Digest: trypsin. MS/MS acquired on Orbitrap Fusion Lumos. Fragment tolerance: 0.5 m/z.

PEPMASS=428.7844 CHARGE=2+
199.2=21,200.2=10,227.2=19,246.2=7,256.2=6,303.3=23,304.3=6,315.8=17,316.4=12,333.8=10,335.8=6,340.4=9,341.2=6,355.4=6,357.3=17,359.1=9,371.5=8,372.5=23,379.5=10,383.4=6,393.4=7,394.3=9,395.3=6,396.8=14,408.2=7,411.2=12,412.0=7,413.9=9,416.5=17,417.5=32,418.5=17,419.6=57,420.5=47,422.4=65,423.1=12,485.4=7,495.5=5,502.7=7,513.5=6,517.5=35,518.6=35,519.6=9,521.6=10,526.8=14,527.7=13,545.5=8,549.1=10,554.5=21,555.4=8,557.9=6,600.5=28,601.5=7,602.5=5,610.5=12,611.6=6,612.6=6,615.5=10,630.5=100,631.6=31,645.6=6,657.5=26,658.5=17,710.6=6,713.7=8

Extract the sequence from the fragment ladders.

The precursor appears at m/z 428.7844 with charge 2+; its neutral mass is 855.554 Da.

y fragments, read from the C-terminus, starting with one water and one proton (19.018):
y2 303.3: +284.3 = perhaps F + H, or H + M(+15.99), or K/Q + R (order unknown)
y4 517.5: +214.2 = perhaps D + V, or L/I + T (order unknown)
y5 630.5: +113.0 = L/I
Last y ion to MH+: 226.1 = perhaps E + P, or L/I + L/I (order unknown)

b ions read from the N-terminal end; the starting point is a proton (1.007):
b2 227.2: +226.2 = perhaps E + P, or L/I + L/I (order unknown)
b3 340.4: +113.2 = L/I
b5 554.5: +214.1 = perhaps D + V, or L/I + T (order unknown)
b6 710.6: +156.1 = R
Taking water and the last b ion from MH+ leaves 128.0 = K/Q

Result: <226.2>L<214.1>R(K/Q), incomplete where a mass is shown. Leu and Ile weigh the same, so both are written L.

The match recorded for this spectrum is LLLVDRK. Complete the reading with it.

226.2: LL, 226.168 by calculation
214.1: VD, 214.095 by calculation
The peptide's calculated mass is 855.554 Da.

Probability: 98%
Matched peaks:
- b2, 227.2
- y2, 303.3
- y5 2+, 315.8
- b3, 340.4
- y6 2+, 372.5
- prec-H2O 2+, 419.6
- y4, 517.5
- b5, 554.5
- b5 isotope, 555.4
- y5-H2O, 612.6
- y5, 630.5
- y5 isotope, 631.6
- b6, 710.6